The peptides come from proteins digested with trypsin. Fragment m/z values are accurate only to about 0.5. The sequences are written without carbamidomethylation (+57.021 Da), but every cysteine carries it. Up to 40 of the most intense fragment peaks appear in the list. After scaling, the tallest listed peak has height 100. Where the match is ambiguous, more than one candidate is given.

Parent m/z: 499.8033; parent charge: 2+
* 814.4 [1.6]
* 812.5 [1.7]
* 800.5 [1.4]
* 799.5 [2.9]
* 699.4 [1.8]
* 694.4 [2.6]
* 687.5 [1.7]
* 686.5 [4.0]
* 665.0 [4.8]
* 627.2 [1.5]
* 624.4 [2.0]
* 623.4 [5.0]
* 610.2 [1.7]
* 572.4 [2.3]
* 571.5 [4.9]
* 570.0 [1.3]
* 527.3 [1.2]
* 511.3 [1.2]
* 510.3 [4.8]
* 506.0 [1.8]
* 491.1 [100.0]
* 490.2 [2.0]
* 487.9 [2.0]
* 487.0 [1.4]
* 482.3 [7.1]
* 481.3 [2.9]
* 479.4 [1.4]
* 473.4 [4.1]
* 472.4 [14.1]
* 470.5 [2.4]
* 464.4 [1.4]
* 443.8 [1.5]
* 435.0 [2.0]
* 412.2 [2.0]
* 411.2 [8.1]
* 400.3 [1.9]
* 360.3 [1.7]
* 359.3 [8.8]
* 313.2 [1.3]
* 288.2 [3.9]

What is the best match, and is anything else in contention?
QALDVLALR (0.99)

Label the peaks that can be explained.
{"y2": 288.2, "y3": 359.3, "y3 M+1": 360.3, "b4-17": 411.2, "b4-17 M+1": 412.2, "y4": 472.4, "y4 M+1": 473.4, "precursor-18^2": 491.1, "b5-17": 510.3, "b5-17 M+1": 511.3, "y5": 571.5, "y5 M+1": 572.4, "b6-17": 623.4, "b6-17 M+1": 624.4, "y6": 686.5, "y6 M+1": 687.5, "b7-17": 694.4, "y7": 799.5, "y7 M+1": 800.5}

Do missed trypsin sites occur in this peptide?
None present.

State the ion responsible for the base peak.
It is precursor-18^2 at m/z 491.1: the whole peptide after loss of water.

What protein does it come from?
tRNA ligase phosphodiesterase domain-containing protein (CHLRE_07g352800v5, A0A2K3DLH3), residues 305 to 313.